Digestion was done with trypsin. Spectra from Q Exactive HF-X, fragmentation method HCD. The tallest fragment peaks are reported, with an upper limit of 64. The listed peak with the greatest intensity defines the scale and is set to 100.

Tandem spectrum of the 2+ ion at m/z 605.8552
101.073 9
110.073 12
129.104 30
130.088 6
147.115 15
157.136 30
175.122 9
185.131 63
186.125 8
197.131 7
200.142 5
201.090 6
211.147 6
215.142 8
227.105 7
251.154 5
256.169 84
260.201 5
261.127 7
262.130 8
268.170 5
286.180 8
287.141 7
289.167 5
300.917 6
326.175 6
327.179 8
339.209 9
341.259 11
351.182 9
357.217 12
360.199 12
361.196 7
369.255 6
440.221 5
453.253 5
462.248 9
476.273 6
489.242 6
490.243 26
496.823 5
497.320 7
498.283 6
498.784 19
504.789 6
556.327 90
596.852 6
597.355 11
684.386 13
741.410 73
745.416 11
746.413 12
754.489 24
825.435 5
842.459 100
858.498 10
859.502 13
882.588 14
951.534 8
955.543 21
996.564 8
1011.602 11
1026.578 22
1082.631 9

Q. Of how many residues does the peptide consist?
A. It contains 12 residues.

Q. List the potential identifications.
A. LAALTGQPVANR (very high, 99%)

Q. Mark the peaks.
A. 101.07: Q immonium, 157.14: a2, 175.12: y1, 185.13: b2, 197.13: internal PV, 215.14: internal LT, 256.17: b3, 268.17: internal PVA, 286.18: internal ALT, 287.14: internal TGQ, 289.17: y2, 341.26: a4, 357.22: internal AALT, 369.26: b4, 504.79: y10-H2O²⁺, 556.33: y5, 596.85: parent-H2O²⁺, 684.39: y6, 741.41: y7, 825.44: y8-NH3, 842.46: y8, 955.54: y9, 1026.58: y10
Apparently also in the isolation window: KAEQPVLNALK/2 at m/z 605.87, with 147.12: y1, 200.14: b2, 260.20: y2, 754.49: y7, 951.53: b9, 1011.60: y9, 1082.63: y10